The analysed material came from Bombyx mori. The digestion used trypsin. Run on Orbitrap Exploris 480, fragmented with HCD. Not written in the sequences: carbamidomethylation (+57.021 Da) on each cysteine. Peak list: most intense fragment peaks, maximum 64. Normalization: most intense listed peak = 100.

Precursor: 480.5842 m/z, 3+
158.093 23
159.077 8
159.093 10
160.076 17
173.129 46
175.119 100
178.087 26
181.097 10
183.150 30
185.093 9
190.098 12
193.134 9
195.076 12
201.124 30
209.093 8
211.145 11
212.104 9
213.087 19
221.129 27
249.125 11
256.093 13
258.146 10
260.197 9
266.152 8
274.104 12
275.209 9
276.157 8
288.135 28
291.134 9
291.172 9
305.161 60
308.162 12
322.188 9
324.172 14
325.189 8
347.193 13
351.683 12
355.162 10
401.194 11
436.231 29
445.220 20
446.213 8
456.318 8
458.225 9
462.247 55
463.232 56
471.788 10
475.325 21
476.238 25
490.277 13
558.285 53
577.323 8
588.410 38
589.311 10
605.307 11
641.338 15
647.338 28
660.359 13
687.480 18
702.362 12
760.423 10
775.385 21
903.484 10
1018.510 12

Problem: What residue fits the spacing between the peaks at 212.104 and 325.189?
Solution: The two peaks differ by 113.085; this matches leucine or isoleucine (L/I), residue mass 113.084.

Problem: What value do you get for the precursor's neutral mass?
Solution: 1438.731 Da, the result of (m/z minus 1.00728) times 3.

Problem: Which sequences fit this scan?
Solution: NPLPDKDAIEAEK, 99%

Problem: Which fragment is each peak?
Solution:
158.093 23 unknown
159.077 8 unknown
159.093 10 unknown
160.076 17 unknown
173.129 46 unknown
175.119 100 unknown
178.087 26 unknown
181.097 10 unknown
183.150 30 unknown
185.093 9 unknown
190.098 12 unknown
193.134 9 unknown
195.076 12 b2-NH3
201.124 30 unknown
209.093 8 unknown
211.145 11 unknown
212.104 9 b2
213.087 19 unknown
221.129 27 unknown
249.125 11 unknown
256.093 13 unknown
258.146 10 y2-H2O
260.197 9 unknown
266.152 8 unknown
274.104 12 unknown
275.209 9 unknown
276.157 8 y2
288.135 28 unknown
291.134 9 unknown
291.172 9 unknown
305.161 60 unknown
308.162 12 b3-NH3
322.188 9 unknown
324.172 14 unknown
325.189 8 b3
347.193 13 y3
351.683 12 unknown
355.162 10 unknown
401.194 11 unknown
436.231 29 unknown
445.220 20 unknown
446.213 8 unknown
456.318 8 unknown
458.225 9 y4-H2O
462.247 55 unknown
463.232 56 unknown
471.788 10 unknown
475.325 21 unknown
476.238 25 y4
490.277 13 unknown
558.285 53 y10 2+
577.323 8 unknown
588.410 38 unknown
589.311 10 unknown
605.307 11 unknown
641.338 15 unknown
647.338 28 unknown
660.359 13 y6
687.480 18 unknown
702.362 12 unknown
760.423 10 unknown
775.385 21 y7
903.484 10 y8
1018.510 12 y9
Another precursor seems to contribute: DGTVISLKK, 2+, precursor 480.79. Ions: b3 274.104, y2 275.209, y4 475.325, y5 588.410, y6 687.480